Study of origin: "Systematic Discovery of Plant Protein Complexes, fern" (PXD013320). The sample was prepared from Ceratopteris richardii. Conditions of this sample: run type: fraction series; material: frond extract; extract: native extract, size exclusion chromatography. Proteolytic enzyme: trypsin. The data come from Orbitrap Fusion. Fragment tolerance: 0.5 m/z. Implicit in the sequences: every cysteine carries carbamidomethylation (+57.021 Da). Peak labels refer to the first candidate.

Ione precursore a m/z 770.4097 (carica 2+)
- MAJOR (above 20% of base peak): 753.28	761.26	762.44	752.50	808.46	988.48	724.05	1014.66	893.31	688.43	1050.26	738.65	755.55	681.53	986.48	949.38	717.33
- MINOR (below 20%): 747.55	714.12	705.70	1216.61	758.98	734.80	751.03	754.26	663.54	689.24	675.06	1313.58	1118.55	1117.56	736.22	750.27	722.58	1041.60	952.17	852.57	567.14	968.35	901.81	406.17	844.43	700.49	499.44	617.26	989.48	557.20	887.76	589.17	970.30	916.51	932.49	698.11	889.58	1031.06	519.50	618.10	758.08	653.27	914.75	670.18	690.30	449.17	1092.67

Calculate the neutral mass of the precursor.
The m/z less the proton mass (1.00728), all multiplied by 2, is 1538.805 Da.

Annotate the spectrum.
617.26 y5, 688.43 y6, 689.24 y6 iso1, 753.28 b8, 754.26 b8 iso1, 761.26 prec-H2O 2+, 844.43 y8, 852.57 b9, 988.48 y10, 989.48 y10 iso1, 1117.56 y11, 1216.61 y12

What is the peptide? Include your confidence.
PLLVEGSGVAADQQR
Confidence: near certain

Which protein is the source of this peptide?
Uncharacterized protein (KP509_21G029800, A0A8T2S8W3), residues 38 to 52; it is shared, with other genes numbering 1.

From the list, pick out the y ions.
y5, y6, y8, y10, y11 and y12.

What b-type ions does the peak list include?
b8 and b9.